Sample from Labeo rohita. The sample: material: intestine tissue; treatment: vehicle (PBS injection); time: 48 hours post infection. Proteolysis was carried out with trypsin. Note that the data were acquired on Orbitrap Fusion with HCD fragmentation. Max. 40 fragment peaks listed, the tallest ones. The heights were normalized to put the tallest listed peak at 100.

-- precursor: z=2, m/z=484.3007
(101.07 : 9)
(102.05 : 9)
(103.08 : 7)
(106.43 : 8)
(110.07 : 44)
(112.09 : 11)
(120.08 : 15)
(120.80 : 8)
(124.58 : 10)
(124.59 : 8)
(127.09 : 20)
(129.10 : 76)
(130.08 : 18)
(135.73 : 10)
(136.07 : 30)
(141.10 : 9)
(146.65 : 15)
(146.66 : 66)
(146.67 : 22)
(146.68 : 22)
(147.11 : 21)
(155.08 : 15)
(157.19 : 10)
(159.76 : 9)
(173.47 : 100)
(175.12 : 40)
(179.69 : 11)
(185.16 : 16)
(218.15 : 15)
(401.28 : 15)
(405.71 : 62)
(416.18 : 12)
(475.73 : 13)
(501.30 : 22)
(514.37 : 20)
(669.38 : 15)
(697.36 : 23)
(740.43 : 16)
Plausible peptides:
1) KVAPAPSVAK | 90%
Modified residues: none | Theoretical neutral mass: 966.5862 Da | Intensity explained: 22% | From protein: 60S ribosomal protein L7a (ROHU_030687, A0A498LPH1) | Residues: 11-20 | Precursor neutral mass: 966.587 Da
Ion assignments:
  129.10 y1-H2O+
  130.08 y1-NH3+
  147.11 y1+
  218.15 y2+
  501.30 y5+
  669.38 y7+
  740.43 y8+